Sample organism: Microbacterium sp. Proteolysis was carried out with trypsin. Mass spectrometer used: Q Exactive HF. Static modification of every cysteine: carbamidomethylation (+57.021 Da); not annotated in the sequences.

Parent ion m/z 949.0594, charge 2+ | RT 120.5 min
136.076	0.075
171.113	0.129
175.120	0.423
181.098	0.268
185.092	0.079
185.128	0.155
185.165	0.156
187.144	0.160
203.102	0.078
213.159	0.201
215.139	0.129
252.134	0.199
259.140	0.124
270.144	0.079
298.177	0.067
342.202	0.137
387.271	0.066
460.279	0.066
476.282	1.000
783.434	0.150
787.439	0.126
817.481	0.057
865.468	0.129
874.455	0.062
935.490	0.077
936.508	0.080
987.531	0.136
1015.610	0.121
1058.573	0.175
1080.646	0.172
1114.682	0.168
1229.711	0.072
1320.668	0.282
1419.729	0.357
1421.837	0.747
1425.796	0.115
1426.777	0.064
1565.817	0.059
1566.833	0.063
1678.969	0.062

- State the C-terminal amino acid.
  Arginine, symbol R.

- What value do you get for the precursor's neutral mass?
  Using (m/z − 1.00728) × 2, the mass is 1896.104 Da.

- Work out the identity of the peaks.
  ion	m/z
int. LG	171.11
y1	175.12
a2	185.17
int. IT-CO	187.14
b2	213.16
int. IT	215.14
y2-NH3	259.14
b3	342.20
y4	476.28
b7	783.43
y7	817.48
b8-NH3	865.47
y9	1015.61
b10	1080.65
y10	1114.68
y11	1229.71
b13	1421.84
y13-NH3	1425.80

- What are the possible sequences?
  {"LVELGRDVVVLLDSITR": "99%"}
Further peaks fit a co-eluting peptide: IAVWEILHNDEVPTAVAIDEAVELAK (3+), giving b2 185.13, y4 460.28, y8 874.46, y9 987.53, y10 1058.57, b12 1419.73, y14 1426.78